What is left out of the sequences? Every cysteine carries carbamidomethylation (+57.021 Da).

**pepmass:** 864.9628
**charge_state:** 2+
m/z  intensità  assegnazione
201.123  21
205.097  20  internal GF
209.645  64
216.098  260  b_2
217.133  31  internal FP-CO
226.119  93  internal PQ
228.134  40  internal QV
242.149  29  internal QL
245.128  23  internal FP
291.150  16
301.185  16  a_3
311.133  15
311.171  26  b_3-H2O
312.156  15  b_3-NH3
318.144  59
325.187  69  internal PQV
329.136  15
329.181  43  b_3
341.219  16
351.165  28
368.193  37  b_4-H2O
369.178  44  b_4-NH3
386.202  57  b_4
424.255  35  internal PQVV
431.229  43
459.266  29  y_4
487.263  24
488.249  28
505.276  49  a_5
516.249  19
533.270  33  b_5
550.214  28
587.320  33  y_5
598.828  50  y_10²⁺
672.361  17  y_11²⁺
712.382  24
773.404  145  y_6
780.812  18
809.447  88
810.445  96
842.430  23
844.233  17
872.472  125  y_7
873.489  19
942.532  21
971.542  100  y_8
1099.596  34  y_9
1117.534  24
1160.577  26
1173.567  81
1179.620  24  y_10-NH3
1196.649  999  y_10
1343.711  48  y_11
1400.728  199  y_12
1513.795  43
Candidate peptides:
  SQLGFPQVVWQNAVR	almost certain, 99%
Modifications: none
Molecular formula: C79H121N23O21
Calculated mass: 1727.9107 Da
Intensity explained: 76%
Bond coverage: 10 of 14
Source protein: Phycobilisome rod-core linker polypeptide CpcG (cpcG, Q05238)

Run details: Species in the dataset: Synechococcus sp. and Picosynechococcus sp. PCC 7002. Sample details: strain: PCC 7002; material: cells; medium: A+ medium, 37 °C, continuous light; treatment: biotin-phenol 2.5 mM 30 min then H2O2 10 mM 1 min (APEX2 labelling); extract: streptavidin enrichment of biotinylated proteins, on-bead trypsin digest. The proteins had been digested by trypsin. Measured on Q Exactive HF-X. These are deconvoluted peaks, so an ion of higher charge, the precursor included, can appear at its 1+ m/z.